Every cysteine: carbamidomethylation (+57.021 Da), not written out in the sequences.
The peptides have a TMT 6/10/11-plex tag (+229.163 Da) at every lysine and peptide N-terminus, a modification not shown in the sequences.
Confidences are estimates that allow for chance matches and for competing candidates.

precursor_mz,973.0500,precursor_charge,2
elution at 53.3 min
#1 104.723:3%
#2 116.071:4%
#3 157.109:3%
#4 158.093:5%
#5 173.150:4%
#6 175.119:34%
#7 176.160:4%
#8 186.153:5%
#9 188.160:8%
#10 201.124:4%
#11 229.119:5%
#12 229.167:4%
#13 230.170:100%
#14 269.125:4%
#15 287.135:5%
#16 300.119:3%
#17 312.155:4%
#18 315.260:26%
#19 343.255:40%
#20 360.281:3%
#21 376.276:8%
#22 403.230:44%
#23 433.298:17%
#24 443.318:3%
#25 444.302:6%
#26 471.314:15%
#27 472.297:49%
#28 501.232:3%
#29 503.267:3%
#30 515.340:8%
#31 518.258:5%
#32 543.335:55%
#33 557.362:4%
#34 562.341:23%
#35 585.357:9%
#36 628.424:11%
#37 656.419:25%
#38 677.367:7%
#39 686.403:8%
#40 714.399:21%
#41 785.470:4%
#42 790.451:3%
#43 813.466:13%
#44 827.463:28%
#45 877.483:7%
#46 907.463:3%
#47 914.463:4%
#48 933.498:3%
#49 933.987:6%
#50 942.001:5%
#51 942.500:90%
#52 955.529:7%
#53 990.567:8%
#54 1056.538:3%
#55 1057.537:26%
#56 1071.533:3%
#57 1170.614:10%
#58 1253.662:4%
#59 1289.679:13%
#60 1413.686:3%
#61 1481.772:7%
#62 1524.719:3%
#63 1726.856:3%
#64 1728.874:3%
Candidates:
1. IEALPSDISIDEGK 99%
Share of listed intensity explained: 49%; Bonds covered: 11 of 13; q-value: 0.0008; Taxon: Mus musculus; Measured neutral mass: 1944.085 Da
Ion assignments: 376.276 y1, 433.298 y2, 562.341 y3, 677.367 y4, 790.451 y5, 877.483 y6, 990.567 y7, 1289.679 y10, 343.255 b1, 472.297 b2, 543.335 b3, 656.419 b4, 955.529 b7, 315.260 a1, 444.302 a2, 515.340 a3, 628.424 a4, 300.119 internal-PSD, 230.170 cleaved tag

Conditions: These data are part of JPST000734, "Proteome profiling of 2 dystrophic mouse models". The sample was taken from Mus musculus. Digested with trypsin. Run on Q Exactive, fragmented with HCD.